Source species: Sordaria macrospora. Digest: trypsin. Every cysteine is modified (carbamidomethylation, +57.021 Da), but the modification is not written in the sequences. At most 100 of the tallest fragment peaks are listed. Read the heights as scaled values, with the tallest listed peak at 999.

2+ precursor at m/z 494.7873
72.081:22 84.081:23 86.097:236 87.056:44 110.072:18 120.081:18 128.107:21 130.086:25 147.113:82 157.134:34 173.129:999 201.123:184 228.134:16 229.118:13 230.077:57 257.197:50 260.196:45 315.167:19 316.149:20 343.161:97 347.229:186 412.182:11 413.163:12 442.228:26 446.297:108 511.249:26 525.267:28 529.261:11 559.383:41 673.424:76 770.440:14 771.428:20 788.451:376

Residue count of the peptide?
9 residues.

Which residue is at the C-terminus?
Lysine [K].

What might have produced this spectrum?
SLDNLVSLK
Est. probability: 0.99

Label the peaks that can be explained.
* 72.08 = Imm-V
* 84.08 = Imm-K-NH3
* 86.10 = Imm-L/I
* 87.06 = Imm-N
* 130.09 = y1-NH3
* 147.11 = y1
* 173.13 = a2
* 201.12 = b2
* 228.13 = internal-NL
* 229.12 = internal-LD
* 230.08 = internal-DN
* 260.20 = y2
* 316.15 = b3
* 343.16 = internal-LDN
* 347.23 = y3
* 412.18 = b4-H2O
* 413.16 = b4-NH3
* 442.23 = internal-DNLV
* 446.30 = y4
* 525.27 = b5-H2O
* 559.38 = y5
* 673.42 = y6
* 770.44 = y7-H2O
* 771.43 = y7-NH3
* 788.45 = y7

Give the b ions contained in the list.
b2 and b3.